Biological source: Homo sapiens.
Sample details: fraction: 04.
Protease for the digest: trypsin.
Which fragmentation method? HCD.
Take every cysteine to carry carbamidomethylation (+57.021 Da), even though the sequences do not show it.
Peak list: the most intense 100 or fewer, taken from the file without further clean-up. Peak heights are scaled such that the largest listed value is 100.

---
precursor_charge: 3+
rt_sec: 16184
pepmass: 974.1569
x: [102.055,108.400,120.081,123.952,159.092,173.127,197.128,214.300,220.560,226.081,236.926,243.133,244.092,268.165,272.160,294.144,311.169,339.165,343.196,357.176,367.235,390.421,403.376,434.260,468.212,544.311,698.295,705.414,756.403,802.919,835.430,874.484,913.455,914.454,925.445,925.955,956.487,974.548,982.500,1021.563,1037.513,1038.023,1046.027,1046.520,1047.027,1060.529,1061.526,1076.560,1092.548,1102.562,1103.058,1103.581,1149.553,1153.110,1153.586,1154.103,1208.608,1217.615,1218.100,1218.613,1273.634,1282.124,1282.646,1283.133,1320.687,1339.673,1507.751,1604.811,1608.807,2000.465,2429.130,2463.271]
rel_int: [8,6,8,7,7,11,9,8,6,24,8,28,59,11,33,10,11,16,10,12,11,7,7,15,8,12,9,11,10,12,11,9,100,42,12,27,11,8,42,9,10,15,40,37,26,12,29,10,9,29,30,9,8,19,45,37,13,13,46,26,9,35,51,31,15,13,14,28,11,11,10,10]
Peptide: ENLEETLQLEIENCKEEIASISSLK as its M+1 isotope, probability 90%
PTMs: only the fixed ones
Chemical formula: C123H207N31O48S
Matched intensity: 37%
Cleavages seen: 10 of 24
Neutral mass: 2919.449 Da (M+1 peak)
Fragment ions: 102.055 -> a1, 226.081 -> b2-H2O, 244.092 -> b2, 272.160 -> internal-IAS, 339.165 -> b3-H2O, 343.196 -> internal-TLQ, 357.176 -> b3, 434.260 -> y4, 468.212 -> b4-H2O, 698.295 -> b6-H2O, 705.414 -> y7, 925.445 -> y16²⁺, 1037.513 -> y18-NH3²⁺, 1038.023 -> y18-NH3²⁺+i, 1046.027 -> y18²⁺, 1046.520 -> y18²⁺+i, 1047.027 -> y18²⁺+2i, 1076.560 -> y10, 1102.562 -> y19²⁺, 1103.058 -> y19²⁺+i, 1153.110 -> y20²⁺, 1208.608 -> y21-H2O²⁺, 1217.615 -> y21²⁺, 1273.634 -> y22-NH3²⁺, 1282.124 -> y22²⁺